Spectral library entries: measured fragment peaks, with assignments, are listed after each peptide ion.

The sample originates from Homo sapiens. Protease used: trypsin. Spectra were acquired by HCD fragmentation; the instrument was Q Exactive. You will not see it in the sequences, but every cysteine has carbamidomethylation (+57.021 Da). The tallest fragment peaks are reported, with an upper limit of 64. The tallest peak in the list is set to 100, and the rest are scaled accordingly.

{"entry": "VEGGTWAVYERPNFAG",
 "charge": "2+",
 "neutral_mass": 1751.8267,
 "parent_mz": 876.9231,
 "mz_array": [129.103, 130.066, 136.076, 159.077, 159.092, 169.135, 175.120, 197.129, 198.088, 201.124, 212.104, 216.099, 227.104, 229.119, 258.125, 286.140, 297.158, 309.121, 326.174, 327.131, 345.142, 356.174, 359.173, 381.177, 384.168, 399.189, 426.199, 430.209, 449.219, 455.204, 473.213, 485.217, 495.199, 505.243, 513.210, 554.278, 567.260, 584.246, 585.262, 602.281, 612.280, 619.324, 644.318, 655.326, 657.301, 661.344, 683.319, 701.329, 782.398, 790.386, 812.386, 936.418, 953.452, 977.491, 1007.512, 1020.513, 1048.530, 1052.521, 1123.559, 1248.603, 1309.638, 1410.695, 1467.716, 1524.724],
 "intensity_array": [24, 6, 9, 4, 20, 5, 8, 7, 5, 29, 9, 6, 11, 23, 7, 5, 4, 10, 12, 17, 7, 5, 8, 4, 6, 6, 10, 4, 5, 8, 5, 5, 6, 12, 11, 8, 4, 12, 6, 6, 8, 4, 5, 5, 5, 26, 13, 5, 4, 27, 4, 4, 100, 5, 5, 4, 4, 79, 86, 7, 43, 8, 5, 24],
 "assignment": ["", "", "immonium Y", "internal GT", "immonium W", "", "", "", "internal GGT-H2O", "a2", "internal PN", "internal GGT", "", "b2", "internal WA", "b3", "", "", "", "", "internal EGGT", "", "internal TWA", "", "", "", "b5-H2O", "internal PNFA", "internal YER", "", "", "", "", "y5", "", "", "", "", "", "", "b6-H2O", "", "y6-NH3", "y11^2", "", "y6", "b7-H2O", "b7", "", "y7", "", "y8-NH3", "y8", "", "", "", "", "y9", "y10", "b11", "y11", "y12", "y13", "y14"]}
Conf.: 99%